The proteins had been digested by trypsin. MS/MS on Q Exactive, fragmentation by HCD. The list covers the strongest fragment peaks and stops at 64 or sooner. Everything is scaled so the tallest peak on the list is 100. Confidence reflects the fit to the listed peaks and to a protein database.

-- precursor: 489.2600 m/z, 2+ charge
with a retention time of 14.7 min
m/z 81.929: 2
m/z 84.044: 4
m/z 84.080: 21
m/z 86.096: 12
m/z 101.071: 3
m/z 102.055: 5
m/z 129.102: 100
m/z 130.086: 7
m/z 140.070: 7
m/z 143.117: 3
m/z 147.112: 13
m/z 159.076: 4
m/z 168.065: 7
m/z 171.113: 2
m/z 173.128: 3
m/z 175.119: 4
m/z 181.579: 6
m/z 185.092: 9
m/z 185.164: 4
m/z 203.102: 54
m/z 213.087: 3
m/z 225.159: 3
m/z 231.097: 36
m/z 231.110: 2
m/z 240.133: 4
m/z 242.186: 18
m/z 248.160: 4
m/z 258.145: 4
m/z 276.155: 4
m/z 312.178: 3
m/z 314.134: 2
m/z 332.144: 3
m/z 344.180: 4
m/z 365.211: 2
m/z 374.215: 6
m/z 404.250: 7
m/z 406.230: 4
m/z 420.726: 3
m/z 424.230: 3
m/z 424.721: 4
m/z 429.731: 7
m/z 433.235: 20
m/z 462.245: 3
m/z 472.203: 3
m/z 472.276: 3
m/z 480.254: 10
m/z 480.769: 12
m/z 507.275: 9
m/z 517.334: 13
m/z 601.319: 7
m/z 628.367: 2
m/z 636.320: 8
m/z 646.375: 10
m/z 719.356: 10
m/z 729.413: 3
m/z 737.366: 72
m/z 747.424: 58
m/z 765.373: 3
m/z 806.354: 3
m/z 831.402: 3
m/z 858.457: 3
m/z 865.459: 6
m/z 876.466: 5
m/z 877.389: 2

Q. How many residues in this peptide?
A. The peptide is 8 residues long.

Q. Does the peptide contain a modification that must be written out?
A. None.

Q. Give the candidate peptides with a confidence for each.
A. TETELKEK
Confidence in the match: 99%

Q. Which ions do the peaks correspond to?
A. 84.044 [immonium E-H2O]; 84.080 [immonium K-NH3]; 86.096 [immonium L/I]; 102.055 [immonium E]; 129.102 [y1-H2O]; 130.086 [y1-NH3]; 147.112 [y1]; 203.102 [a2]; 213.087 [b2-H2O]; 231.097 [b2]; 242.186 [int LK]; 258.145 [y2-H2O]; 276.155 [y2]; 314.134 [b3-H2O]; 332.144 [b3]; 344.180 [int TEL]; 365.211 [y6-H2O^2+]; 374.215 [y6^2+]; 404.250 [y3]; 429.731 [y7-H2O^2+]; 472.276 [int TELK]; 480.254 [p-H2O^2+]; 517.334 [y4]; 628.367 [y5-H2O]; 646.375 [y5]; 729.413 [y6-H2O]; 747.424 [y6]; 831.402 [b7]; 858.457 [y7-H2O]; 876.466 [y7]

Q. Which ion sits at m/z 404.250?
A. The peak at m/z 404.250 is y3: the last 3 residues (KEK), charge 1+.

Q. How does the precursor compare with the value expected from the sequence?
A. Theoretical m/z = 489.2611, thus error = -2.3 ppm.